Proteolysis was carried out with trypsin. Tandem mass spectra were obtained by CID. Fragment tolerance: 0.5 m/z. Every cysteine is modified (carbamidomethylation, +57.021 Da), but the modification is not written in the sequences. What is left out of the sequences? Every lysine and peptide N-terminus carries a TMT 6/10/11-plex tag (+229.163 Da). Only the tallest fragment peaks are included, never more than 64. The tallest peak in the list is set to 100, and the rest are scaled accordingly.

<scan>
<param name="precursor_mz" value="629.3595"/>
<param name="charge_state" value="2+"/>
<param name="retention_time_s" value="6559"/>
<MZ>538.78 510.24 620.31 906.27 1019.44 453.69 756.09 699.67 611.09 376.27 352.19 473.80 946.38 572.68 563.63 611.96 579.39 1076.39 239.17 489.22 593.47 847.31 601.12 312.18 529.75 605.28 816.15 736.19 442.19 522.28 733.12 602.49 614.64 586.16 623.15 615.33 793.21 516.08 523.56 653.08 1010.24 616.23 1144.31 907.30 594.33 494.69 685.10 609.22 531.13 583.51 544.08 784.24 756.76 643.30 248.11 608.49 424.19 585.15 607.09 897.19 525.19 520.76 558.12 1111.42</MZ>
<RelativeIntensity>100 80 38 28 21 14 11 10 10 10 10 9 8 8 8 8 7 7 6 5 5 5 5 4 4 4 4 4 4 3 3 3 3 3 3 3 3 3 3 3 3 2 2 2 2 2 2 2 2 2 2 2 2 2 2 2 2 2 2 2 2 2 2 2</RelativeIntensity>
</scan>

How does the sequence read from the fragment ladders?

The neutral mass of the precursor (m/z 629.3595, 2+) is 1256.704 Da.

y series (read from the C-terminus; start 19.018, water plus a proton):
y ion 352.19: +333.17 = a gap that may be F + W, or M(+15.99) + W (this step gives no order)
y ion 522.28: +170.09 = a gap that may be A + V, or G + L/I (this step gives no order)
y ion 653.08: +130.80 = M
y ion 816.15: +163.07 = Y
Going from the last y ion to the whole peptide (MH+): 441.56 = a gap that may be D + P, or L/I + V, after taking off the terminal +229.16 (this step gives no order)

b series, N-terminal residue first, counted from a proton (1.007):
b2 442.19: +441.18 = a gap that may be D + P, or L/I + V, after taking off the terminal +229.16 (this step gives no order)
b3 605.28: +163.09 = Y
b4 736.19: +130.91 = M
b5 793.21: +57.02 = G
b6 906.27: +113.06 = L/I
b7 1019.44: +113.17 = L/I
b8 1076.39: +56.95 = G
Last b -> MH+ - H2O (whole peptide): 163.31 = Y

Combined: <gap 441.18>YMGLLGY. These steps give only the mass of each gap. L = Leu or Ile.

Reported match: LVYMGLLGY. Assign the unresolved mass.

441.18 Da is (+229.16)-LV, whose residues add up to 441.315.
Whole peptide: calculated 1256.704 Da, measured 1256.704.

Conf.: 99%
Interpreted peaks: 352.19 [y3], 442.19 [b2], 522.28 [y5], 605.28 [b3], 620.31 [prec-18^2+], 653.08 [y6], 736.19 [b4], 793.21 [b5], 816.15 [y7], 906.27 [b6], 907.30 [b6 M+1], 1019.44 [b7], 1076.39 [b8]